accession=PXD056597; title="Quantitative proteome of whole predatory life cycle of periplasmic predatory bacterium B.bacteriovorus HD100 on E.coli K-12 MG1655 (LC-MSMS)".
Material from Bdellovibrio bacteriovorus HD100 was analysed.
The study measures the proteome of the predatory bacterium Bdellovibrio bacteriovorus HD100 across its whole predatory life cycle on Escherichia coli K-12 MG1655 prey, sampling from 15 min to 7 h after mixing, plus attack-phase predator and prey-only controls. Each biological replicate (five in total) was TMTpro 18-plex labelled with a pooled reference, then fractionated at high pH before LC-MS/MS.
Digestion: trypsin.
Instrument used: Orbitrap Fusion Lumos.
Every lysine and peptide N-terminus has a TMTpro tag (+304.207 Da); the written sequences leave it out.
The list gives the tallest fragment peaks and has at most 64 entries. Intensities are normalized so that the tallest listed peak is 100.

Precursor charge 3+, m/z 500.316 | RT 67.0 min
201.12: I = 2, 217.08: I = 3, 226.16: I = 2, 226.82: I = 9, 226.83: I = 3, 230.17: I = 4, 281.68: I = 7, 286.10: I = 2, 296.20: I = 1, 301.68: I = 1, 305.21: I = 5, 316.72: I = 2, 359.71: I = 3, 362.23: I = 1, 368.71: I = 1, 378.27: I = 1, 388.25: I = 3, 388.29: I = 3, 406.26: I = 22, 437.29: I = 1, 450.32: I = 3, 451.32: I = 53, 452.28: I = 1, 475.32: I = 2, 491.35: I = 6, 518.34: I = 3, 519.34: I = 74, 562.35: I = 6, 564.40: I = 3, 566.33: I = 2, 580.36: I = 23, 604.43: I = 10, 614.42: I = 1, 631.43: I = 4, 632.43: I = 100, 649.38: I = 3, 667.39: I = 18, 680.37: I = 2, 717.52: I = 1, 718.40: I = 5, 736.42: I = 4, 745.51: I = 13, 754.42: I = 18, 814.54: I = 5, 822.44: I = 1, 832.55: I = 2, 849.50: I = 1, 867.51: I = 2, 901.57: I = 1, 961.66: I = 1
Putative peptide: TLLLSSEK (99%)
Elemental formula: C55[13C]14H121N11[15N]4O20 | Intensity explained: 86% | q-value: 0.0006 | Taxon: Bdellovibrio bacteriovorus | Precursor neutral mass: 1497.926 Da
Ions assigned: int. LS 201.12 | int. SE 217.08 | y_1^2+ 226.16 | y_2-18^2+ 281.68 | intact tag 305.21 | y_4-18^2+ 368.71 | a_1 378.27 | b_1 406.26 | y_1 451.32 | a_2 491.35 | b_2 519.34 | y_2-18 562.35 | y_2 580.36 | a_3 604.43 | b_3-18 614.42 | b_3 632.43 | y_3-18 649.38 | y_3 667.39 | y_4-18 736.42 | b_4 745.51 | y_4 754.42 | b_5-18 814.54 | b_5 832.55 | y_5-18 849.50 | y_5 867.51 | b_6-18 901.57